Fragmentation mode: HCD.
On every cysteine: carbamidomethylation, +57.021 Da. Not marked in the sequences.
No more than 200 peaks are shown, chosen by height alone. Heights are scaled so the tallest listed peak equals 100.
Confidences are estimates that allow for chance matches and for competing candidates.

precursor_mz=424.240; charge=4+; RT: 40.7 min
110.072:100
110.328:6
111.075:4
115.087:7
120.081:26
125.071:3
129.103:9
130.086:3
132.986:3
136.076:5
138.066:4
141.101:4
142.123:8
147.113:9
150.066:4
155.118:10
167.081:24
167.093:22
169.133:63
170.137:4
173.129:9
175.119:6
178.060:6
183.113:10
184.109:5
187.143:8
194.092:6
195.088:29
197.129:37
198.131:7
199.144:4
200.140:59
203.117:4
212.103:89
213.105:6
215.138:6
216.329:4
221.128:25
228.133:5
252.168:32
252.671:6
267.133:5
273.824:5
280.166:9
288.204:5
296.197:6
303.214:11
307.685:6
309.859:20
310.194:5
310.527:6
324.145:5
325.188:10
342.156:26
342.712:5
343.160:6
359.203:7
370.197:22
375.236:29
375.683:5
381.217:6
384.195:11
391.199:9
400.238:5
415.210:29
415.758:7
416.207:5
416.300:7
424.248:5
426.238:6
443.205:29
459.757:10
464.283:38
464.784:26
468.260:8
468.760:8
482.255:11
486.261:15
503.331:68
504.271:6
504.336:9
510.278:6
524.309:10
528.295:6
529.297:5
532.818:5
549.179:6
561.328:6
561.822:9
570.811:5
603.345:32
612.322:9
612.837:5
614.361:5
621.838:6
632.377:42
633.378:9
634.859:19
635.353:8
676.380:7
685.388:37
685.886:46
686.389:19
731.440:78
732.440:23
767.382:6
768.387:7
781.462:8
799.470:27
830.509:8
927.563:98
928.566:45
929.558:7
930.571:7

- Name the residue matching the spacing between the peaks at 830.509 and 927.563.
  A gap of 97.054 fits proline (P), residue mass 97.053.

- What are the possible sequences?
  PNITFGHPVVESLRK 0.99

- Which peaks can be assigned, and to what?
  imm(H): 110.072
imm(H) isotope: 111.075
imm(F): 120.081
y1-18: 129.103
y1-17: 130.086
y1: 147.113
internal GH-28: 167.093
internal PV-28: 169.133
internal PV-28 isotope: 170.137
a2: 184.109
internal IT-28: 187.143
b2-18: 194.092
internal GH: 195.088
internal PV: 197.129
internal PV isotope: 198.131
internal VV: 199.144
y3-17^2+: 200.140
b2: 212.103
b2 isotope: 213.105
internal IT: 215.138
internal NI: 228.133
y4^2+: 252.168
y4^2+ isotope: 252.671
internal PVV: 296.197
y2: 303.214
y5-18^2+: 307.685
y8^3+: 309.859
y8^3+ isotope: 310.194
y8^3+ 2nd isotope: 310.527
b3: 325.188
internal FGH: 342.156
internal FGH isotope: 343.160
b7-17^2+: 375.683
b7^2+: 384.195
y7^2+: 415.758
y3: 416.300
b4: 426.238
internal TFGH: 443.205
y8^2+: 464.283
y8^2+ isotope: 464.784
b9^2+: 482.255
y4: 503.331
y4 isotope: 504.336
y9-17^2+: 524.309
y9^2+: 532.818
y10^2+: 561.328
b6-18: 612.322
y5-18: 614.361
y5: 632.377
y5 isotope: 633.378
y11^2+: 634.859
y12-18^2+: 676.380
y12^2+: 685.388
y12^2+ isotope: 685.886
y12^2+ 2nd isotope: 686.389
y6: 731.440
y6 isotope: 732.440
b7: 767.382
y7: 830.509
y8: 927.563
y8 isotope: 928.566

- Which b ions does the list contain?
  b2, b3, b4, b7 and b9.